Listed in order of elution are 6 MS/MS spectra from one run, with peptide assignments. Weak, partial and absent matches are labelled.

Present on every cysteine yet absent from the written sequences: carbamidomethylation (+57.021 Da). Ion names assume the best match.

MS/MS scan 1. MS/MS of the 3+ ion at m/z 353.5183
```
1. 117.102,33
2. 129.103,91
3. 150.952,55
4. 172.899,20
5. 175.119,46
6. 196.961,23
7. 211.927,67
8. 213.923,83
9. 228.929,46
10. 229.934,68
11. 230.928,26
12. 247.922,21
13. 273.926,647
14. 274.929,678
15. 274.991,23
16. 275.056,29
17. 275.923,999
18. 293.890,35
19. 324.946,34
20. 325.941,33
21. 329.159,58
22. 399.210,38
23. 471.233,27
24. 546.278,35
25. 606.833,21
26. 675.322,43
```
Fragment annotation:
* 175.12 = y1
* 329.16 = y5-H2O++
* 399.21 = y3
* 471.23 = y8-H2O++
* 546.28 = y4
* 675.32 = y5
Suggested sequence: VQGVEFSHR
Probability: 75%

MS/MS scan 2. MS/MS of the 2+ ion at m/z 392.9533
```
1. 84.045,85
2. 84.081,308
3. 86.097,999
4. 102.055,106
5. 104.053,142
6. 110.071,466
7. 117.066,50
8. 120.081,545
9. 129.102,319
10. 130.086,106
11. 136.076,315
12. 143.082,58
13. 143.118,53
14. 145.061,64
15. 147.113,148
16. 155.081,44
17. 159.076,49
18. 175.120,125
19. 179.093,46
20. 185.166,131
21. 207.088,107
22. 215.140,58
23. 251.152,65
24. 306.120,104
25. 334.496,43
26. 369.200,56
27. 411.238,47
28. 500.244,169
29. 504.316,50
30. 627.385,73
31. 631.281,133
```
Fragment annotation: nothing assigned
Suggested sequence: none found

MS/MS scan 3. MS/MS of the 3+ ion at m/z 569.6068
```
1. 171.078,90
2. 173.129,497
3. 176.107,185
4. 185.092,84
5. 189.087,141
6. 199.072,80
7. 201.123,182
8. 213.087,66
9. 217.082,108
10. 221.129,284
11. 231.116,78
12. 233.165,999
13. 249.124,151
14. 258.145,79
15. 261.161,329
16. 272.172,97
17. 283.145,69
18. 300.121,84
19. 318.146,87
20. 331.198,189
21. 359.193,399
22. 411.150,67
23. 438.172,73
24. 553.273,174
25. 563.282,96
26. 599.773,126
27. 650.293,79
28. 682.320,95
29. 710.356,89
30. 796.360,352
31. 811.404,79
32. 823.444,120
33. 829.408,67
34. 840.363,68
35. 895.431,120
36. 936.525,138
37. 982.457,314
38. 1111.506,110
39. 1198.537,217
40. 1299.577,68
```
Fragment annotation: nothing assigned
Suggested sequence: unidentified

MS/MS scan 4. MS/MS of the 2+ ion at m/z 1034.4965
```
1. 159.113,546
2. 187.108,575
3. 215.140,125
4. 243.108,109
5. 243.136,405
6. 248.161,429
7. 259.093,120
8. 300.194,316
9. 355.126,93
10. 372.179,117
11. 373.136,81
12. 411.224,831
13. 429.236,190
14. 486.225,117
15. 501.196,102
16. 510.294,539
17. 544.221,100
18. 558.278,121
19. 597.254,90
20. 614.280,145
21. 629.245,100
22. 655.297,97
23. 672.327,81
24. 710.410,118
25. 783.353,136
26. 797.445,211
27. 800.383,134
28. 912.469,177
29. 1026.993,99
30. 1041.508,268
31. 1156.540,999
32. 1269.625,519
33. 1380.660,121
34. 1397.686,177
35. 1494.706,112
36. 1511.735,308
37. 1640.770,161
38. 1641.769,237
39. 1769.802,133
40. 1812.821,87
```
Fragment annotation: nothing assigned
Suggested sequence: no peptide assigned

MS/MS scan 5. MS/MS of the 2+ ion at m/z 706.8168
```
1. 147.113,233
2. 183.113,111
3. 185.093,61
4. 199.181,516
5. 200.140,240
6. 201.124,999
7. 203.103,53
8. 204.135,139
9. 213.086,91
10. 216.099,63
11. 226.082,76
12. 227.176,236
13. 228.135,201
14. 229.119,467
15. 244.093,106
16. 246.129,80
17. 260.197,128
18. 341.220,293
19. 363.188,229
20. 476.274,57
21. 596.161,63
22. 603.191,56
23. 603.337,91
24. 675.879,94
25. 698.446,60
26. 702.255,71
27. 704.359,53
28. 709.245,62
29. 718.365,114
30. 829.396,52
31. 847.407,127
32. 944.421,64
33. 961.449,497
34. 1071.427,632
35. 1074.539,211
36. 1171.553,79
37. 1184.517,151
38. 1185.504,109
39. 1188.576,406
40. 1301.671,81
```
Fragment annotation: nothing assigned
Suggested sequence: none found

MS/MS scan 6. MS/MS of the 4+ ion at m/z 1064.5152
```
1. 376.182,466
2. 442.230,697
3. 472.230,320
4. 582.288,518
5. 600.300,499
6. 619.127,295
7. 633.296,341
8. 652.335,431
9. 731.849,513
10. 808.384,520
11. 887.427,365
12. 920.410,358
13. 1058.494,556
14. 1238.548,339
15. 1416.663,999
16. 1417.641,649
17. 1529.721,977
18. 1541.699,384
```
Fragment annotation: nothing assigned
Suggested sequence: no confident match

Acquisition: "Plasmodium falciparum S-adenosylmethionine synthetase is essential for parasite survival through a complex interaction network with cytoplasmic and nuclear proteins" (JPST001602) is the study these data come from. Experimental condition: organism: Plasmodium falciparum; strain: NF54; extract: streptavidin pull-down of biotinylated proteins; method: nanoLC-MS/MS Orbitrap Exploris 480 DDA positive mode. Digest: trypsin. Fragmentation = HCD.